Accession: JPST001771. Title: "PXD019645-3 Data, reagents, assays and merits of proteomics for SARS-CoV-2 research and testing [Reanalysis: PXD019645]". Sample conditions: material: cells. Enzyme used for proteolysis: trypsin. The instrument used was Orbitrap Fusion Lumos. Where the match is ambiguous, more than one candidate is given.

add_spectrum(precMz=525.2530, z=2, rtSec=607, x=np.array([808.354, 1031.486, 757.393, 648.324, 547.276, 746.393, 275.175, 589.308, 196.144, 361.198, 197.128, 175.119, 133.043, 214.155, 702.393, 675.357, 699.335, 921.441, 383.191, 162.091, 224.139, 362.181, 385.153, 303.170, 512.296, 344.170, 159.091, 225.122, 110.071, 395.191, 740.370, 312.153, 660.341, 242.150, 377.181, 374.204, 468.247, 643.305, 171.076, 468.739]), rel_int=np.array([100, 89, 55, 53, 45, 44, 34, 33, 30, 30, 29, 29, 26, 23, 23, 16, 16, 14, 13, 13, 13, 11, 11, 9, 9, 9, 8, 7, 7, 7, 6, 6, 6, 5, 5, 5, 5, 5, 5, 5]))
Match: QLC(+57.02)TWWR, 99%
Modified residues: carbamidomethylation on C3
Precursor error: +0.2 ppm
Matched intensity: 43%
Bonds covered: 6 of 6
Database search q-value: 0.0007
Precursor neutral mass: 1048.491 Da
Fragment ions: 808.354 = y5, 648.324 = y4, 547.276 = y3, 361.198 = y2, 175.119 = y1, 133.043 = immonium C(cam), 214.155 = a2, 921.441 = y6, 224.139 = b2-18, 385.153 = b3-17, 344.170 = y2-17, 159.091 = immonium W, 225.122 = b2-17, 242.150 = b2